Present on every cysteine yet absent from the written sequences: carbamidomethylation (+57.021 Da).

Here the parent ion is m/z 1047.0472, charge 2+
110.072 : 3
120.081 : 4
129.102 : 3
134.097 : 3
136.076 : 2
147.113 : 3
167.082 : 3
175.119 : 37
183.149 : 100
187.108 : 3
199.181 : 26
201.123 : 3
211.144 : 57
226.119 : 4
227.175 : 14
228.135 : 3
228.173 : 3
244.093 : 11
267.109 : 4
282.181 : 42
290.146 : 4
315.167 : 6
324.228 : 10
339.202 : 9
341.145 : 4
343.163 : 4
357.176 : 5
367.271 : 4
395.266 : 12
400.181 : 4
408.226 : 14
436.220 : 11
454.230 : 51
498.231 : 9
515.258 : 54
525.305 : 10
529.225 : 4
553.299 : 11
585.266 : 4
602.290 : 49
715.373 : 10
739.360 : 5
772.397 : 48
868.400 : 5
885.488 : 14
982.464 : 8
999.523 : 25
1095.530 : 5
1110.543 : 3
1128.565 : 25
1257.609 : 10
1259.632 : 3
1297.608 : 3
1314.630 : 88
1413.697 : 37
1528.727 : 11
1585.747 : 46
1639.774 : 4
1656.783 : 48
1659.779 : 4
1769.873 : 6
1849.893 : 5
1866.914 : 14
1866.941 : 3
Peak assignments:
175.119  y1 +R
290.146  y2 +D
515.258  y4 +PQ
602.290  y5 +S
715.373  y6 +L
772.397  y7 +G
999.523  y9 +NL
1128.565  y10 +E
1257.609  y11 +E
1314.630  y12 +G
1413.697  y13 +V
1528.727  y14 +D
1585.747  y15 +G
1656.783  y16 +A
1769.873  y17 +I
1866.914  y18 +P
227.175  b2 +LI
324.228  b3 +P
498.231  y4-NH3
585.266  y5-NH3
1297.608  y12-NH3
1849.893  y18-NH3
199.181  a2
183.149  internal-IP-CO
201.123  internal-LS
211.144  internal-IP
226.119  internal-PQ
228.135  internal-NL
244.093  internal-EN
282.181  internal-PIA
339.202  internal-PIAG
341.145  internal-PQD
343.163  internal-AGDV
357.176  internal-ENL
395.266  internal-IPIA
454.230  internal-PIAGD
553.299  internal-PIAGDV
ID: LIPIAGDVGEENLGLSPQDR (prob. 99%)
Formula: C90H149N25O32; Calculated mass: 2092.0800 Da; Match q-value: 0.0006; Order not fixed by the main ion series: N12-L13, P17-Q18

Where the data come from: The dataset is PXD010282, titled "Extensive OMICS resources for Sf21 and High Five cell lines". Species in the dataset: Spodoptera frugiperda and Trichoplusia ni. The sample: strain: Sf21; material: cells; extract: tryptic peptides, high pH reversed-phase prefractionated; method: MaxQuant Andromeda peak list, HCD FTMS. Proteolytic enzyme: trypsin. These are deconvoluted peaks, so an ion of higher charge, the precursor included, can appear at its 1+ m/z.